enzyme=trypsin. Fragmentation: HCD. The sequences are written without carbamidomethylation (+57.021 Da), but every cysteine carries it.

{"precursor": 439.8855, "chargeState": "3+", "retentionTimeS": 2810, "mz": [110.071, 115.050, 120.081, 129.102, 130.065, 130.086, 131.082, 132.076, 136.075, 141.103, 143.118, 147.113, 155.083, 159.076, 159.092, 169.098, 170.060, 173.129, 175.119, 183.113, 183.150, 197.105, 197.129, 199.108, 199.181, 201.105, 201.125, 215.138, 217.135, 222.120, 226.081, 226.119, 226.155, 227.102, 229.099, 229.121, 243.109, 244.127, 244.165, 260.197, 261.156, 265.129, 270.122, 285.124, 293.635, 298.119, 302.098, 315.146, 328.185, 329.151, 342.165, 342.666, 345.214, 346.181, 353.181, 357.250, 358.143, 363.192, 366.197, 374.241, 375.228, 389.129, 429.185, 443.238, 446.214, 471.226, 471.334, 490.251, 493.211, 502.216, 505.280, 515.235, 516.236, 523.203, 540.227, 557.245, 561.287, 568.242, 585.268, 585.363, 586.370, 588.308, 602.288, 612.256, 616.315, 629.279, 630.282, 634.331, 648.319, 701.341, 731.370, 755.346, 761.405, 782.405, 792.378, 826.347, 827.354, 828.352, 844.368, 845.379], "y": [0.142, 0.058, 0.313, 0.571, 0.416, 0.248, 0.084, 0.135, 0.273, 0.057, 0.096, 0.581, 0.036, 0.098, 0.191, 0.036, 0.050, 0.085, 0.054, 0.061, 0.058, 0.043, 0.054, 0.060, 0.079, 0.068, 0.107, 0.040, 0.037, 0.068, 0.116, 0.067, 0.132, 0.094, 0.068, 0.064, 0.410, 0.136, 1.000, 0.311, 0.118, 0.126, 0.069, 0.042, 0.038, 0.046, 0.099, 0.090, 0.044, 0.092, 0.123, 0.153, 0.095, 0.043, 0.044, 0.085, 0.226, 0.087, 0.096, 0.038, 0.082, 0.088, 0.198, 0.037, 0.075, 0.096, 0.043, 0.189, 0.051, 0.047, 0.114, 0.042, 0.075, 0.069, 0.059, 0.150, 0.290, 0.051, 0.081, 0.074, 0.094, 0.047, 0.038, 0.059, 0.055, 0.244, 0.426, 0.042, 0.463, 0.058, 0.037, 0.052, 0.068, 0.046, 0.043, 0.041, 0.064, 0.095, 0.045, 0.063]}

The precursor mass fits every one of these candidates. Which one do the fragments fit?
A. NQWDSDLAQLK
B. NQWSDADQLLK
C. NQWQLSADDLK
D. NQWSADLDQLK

NQWQLSADDLK, choice C. Matched b and y ion counts: 4 for A, 4 for B, 10 for C and 5 for D.

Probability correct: 0.99
Peaks accounted for: y(1)-H2O (129.102), y(1)-NH3 (130.086), y(1) (147.113), Imm-W (159.092), b(2)-NH3 (226.081), b(2) (243.109), y(2) (260.197), internal ADD (302.098), y(3) (375.228), internal SADD (389.129), b(3) (429.185), y(4) (490.251), b(4) (557.245), y(5) (561.287), y(6) (648.319), y(7) (761.405)